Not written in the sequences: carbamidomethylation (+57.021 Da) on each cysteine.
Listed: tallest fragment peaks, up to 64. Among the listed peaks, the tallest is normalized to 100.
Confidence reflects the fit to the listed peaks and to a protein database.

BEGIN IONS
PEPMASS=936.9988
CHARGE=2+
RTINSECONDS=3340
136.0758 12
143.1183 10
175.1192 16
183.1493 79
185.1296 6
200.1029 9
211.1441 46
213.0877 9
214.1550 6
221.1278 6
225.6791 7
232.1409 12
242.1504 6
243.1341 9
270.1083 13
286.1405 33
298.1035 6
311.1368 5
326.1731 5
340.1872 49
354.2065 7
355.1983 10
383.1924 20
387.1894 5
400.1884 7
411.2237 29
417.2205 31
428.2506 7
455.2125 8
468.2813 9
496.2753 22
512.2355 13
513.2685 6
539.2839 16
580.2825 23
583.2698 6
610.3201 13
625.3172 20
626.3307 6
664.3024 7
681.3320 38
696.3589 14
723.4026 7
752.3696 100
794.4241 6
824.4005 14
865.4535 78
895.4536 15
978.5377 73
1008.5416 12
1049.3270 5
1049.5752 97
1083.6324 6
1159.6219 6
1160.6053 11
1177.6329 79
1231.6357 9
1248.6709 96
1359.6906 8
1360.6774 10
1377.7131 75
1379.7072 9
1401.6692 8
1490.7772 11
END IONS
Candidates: {"LGDPIEAQALLATYGQGR": 0.50, "LGDPIEAQALIATYGQGR": 0.50}
Observed mass: 1871.983 Da
Assignments for the leading candidate:
mz,ion
136.08,imm(Y)
143.12,a(2)
175.12,y(1)
183.15,int PI-CO
185.13,int AL
200.10,int AQ
211.14,int PI
213.09,int DP
232.14,y(2)
243.13,int IE
270.11,int GDP
286.14,b(3)
326.17,int DPI
340.19,int PIE
355.20,a(4)
383.19,b(4)
411.22,int PIEA
417.22,y(4)
455.21,int DPIE
468.28,a(5)
496.28,b(5)
539.28,int PIEAQ
580.28,y(5)
610.32,int PIEAQA
625.32,b(6)
664.30,y(6)-NH3
681.33,y(6)
696.36,b(7)
752.37,y(7)
794.42,y(15) 2+
865.45,y(8)
895.45,b(9)
978.54,y(9)
1008.54,b(10)
1049.58,y(10)
1159.62,y(11)-H2O
1160.61,y(11)-NH3
1177.63,y(11)
1231.64,y(12)-NH3
1248.67,y(12)
1359.69,y(13)-H2O
1360.68,y(13)-NH3
1377.71,y(13)

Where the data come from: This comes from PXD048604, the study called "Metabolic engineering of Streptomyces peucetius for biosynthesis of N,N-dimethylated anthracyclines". Sample: Streptomyces peucetius subsp. caesius. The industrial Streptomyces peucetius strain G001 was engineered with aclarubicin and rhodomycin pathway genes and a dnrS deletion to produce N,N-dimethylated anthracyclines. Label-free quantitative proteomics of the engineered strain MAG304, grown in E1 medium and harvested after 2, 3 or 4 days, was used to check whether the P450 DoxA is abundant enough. The peptides result from digestion with trypsin. Instrument: Q Exactive HF; fragmentation: HCD.